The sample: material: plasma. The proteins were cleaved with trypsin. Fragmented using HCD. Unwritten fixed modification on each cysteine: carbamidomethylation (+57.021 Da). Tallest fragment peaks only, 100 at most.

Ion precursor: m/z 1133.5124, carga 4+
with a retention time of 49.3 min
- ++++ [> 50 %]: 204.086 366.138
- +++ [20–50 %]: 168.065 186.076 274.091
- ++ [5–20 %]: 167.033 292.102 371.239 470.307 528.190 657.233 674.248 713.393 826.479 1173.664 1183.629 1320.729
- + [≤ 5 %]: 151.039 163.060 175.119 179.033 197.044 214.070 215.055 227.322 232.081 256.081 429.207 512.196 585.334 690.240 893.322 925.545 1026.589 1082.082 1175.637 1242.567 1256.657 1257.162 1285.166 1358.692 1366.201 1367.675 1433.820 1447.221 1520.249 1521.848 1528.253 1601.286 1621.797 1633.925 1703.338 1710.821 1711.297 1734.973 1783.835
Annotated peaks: 175.119 = y1, 371.239 = y3, 470.307 = y4, 585.334 = y5, 713.393 = y6, 826.479 = y7, 925.545 = y8, 1026.589 = y9, 1173.664 = y10, 1320.729 = y11, 1433.820 = y12, 1633.925 = y14, 1734.973 = y15, 429.207 = b4, 168.065 = oxonium HexNAc-2H2O, 186.076 = oxonium HexNAc-H2O, 204.086 = oxonium HexNAc, 274.091 = oxonium NeuAc-H2O, 292.102 = oxonium NeuAc, 366.138 = oxonium HexHexNAc, 512.196 = oxonium HexHexNAcFuc, 528.190 = oxonium Hex2HexNAc, 657.233 = oxonium HexHexNAcNeuAc, 1082.082 = Y0++, 1183.629 = Y1++, 1256.657 = Y1+Fuc++, 1285.166 = Y2++, 1366.201 = Y3++, 1447.221 = Y4++, 1528.253 = Y5++, 1257.162 = Y1+Fuc++ isotope
Peptide: VSNQTLSLFFTVLQDVPVR, glycosylated (about 2368 Da of glycan, composition uncertain) [90%]
Measured neutral mass: 4530.020 Da